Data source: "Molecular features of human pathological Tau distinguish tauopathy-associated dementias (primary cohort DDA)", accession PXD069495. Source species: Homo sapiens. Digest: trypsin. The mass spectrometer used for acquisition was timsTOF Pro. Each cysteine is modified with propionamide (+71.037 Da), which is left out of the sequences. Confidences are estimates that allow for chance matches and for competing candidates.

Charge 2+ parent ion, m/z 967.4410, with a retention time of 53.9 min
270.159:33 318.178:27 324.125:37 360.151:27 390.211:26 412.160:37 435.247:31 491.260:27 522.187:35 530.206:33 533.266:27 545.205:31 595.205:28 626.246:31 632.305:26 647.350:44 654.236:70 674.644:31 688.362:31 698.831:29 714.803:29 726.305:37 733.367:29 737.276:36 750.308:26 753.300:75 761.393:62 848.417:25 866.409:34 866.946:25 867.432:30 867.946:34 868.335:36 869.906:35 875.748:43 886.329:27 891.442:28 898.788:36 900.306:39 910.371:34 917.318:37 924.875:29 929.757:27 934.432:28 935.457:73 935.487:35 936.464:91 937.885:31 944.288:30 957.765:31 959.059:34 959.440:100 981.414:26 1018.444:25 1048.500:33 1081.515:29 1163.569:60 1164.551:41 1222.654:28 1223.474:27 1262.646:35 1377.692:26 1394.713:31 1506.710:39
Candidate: EPNSEN[+0.9840]VDISSGGGVTGWK
ID confidence: 0.75
Alternatives: EPN[+0.9840]SENVDISSGGGVTGWK (prob. 0.20)
Protein: Ras-related protein Rab-10 (RAB10, P61026)
Organism: Homo sapiens
Precursor neutral mass: 1932.867 Da
Peak identities for the first candidate: 324.125 -> b3-NH3+, 390.211 -> y3+, 491.260 -> y4+, 647.350 -> y6+, 654.236 -> b6-H2O+, 753.300 -> b7-H2O+, 761.393 -> y8+, 848.417 -> y9+, 868.335 -> b8-H2O+, 886.329 -> b8+, 935.457 -> y10+, 981.414 -> b9-H2O+, 1163.569 -> y12+, 1262.646 -> y13+, 1377.692 -> y14+, 1506.710 -> y15+